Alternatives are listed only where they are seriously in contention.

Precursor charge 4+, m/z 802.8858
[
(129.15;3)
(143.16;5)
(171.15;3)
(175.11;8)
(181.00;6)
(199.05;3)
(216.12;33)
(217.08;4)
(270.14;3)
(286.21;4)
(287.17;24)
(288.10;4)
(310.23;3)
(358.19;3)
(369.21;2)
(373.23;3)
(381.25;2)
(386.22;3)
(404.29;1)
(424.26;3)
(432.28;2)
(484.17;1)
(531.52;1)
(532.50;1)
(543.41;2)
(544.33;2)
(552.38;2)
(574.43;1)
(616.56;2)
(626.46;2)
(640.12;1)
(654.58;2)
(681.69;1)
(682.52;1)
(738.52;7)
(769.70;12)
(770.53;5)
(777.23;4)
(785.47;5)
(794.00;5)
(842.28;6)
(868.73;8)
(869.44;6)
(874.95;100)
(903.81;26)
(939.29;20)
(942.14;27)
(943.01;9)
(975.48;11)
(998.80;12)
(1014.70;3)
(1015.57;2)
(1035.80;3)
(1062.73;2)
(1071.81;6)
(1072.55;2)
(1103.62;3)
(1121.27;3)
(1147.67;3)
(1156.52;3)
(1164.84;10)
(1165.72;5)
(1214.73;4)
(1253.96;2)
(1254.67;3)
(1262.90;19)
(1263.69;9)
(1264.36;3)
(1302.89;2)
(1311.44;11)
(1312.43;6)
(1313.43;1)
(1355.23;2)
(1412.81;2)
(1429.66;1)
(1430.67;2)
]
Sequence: SQAVDSPPVSVNHYSANSHQHIDWKNYK
Match probability: 99%
Modified residues: none
Precursor error: +0.6 ppm
Bond coverage: 16 of 27
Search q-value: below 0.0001
Labelled peaks: 129.15 y1-H2O, 199.05 b2-NH3, 216.12 b2, 270.14 b3-NH3, 287.17 b3, 310.23 y2, 358.19 a4, 386.22 b4, 424.26 y3, 552.38 y4, 616.56 y9^2, 738.52 y5, 842.28 y21^3, 903.81 y23^3, 942.14 y24^3, 998.80 y26^3, 1014.70 y16^2, 1071.81 y17^2, 1103.62 y8, 1121.27 y18^2, 1164.84 y19^2, 1262.90 y21^2, 1311.44 y22^2

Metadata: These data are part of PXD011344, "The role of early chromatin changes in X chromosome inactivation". This sample is of Mus musculus origin. Nuclear extracts, anti-FLAG M2 magnetic bead IP, on-bead trypsin/LysC digestion, C18 StageTip desalting; nano-LC on 50 cm C18 column, 100 min gradient, Orbitrap Fusion with HCD fragmentation and ion trap MS2; label-free quantification. Experimental condition: strain: TX1072 female embryonic stem cell line or derived clone; material: embryonic stem cell nuclear extract; extract: anti-FLAG immunoprecipitation, on-bead digest. Proteolysis was carried out with trypsin. Instrument: Orbitrap Fusion, HCD. Fragments were measured at unit resolution, so match them within 0.5 m/z.